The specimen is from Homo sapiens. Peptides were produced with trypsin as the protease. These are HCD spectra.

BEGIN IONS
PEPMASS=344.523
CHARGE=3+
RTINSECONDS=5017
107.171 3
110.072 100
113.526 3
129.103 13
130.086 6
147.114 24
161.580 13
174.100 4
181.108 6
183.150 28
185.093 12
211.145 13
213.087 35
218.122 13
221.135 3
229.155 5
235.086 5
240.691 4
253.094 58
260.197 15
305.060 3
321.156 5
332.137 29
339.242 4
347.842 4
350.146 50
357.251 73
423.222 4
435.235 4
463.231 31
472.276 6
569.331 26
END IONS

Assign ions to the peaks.
- 147.114: y1 +K
- 260.197: y2 +L
- 357.251: y3 +P
- 472.276: y4 +D
- 569.331: y5 +P
- 253.094: b2 +HD
- 350.146: b3 +P
- 463.231: b4 +L
- 129.103: y1-H2O
- 130.086: y1-NH3
- 339.242: y3-H2O
- 235.086: b2-H2O
- 332.137: b3-H2O
- 435.235: a4
- 183.150: int PL-CO
- 185.093: int DP-CO
- 211.145: int PL
- 213.087: int DP
- 423.222: int DPLP
- 110.072: Imm-H

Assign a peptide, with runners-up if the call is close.
1. HDPLPDPLK, very high

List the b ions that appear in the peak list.
b2, b3 and b4.

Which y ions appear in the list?
y1, y2, y3, y4 and y5.

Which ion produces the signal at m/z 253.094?
You are looking at b2 at m/z 253.094, which corresponds to the first 2 residues (HD), charge 1+.